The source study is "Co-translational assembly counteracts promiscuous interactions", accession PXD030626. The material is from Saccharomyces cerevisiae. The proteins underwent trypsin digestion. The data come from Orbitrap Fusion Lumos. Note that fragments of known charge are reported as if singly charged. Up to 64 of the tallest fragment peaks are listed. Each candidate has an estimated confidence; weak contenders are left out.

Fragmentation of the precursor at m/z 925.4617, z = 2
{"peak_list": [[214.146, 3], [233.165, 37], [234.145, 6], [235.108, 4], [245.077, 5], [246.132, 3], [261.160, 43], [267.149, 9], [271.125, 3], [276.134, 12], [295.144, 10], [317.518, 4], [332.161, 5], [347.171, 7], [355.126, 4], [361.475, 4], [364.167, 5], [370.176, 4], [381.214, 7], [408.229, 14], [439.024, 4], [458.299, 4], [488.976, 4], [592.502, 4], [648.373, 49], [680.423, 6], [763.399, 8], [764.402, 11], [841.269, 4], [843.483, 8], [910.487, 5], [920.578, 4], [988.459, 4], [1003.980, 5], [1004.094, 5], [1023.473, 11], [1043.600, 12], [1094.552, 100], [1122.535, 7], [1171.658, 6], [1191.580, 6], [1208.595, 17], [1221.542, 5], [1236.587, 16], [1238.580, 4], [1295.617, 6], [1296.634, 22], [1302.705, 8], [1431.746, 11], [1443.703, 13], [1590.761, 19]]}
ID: FIFFSNPAYDGPLFSK
Probability: 99%
Elemental formula: C92H124N18O23
Monoisotopic mass: 1848.9087 Da
Mass error: +0.1 ppm
Fragment assignments: 233.165 [a2+], 234.145 [y2+], 235.108 [internal FS], 261.160 [b2+], 267.149 [internal FF-CO], 295.144 [internal FF], 332.161 [internal PAY], 381.214 [y3+], 408.229 [b3+], 648.373 [y6+], 763.399 [y7+], 1094.552 [y10+], 1208.595 [y11+], 1295.617 [y12+]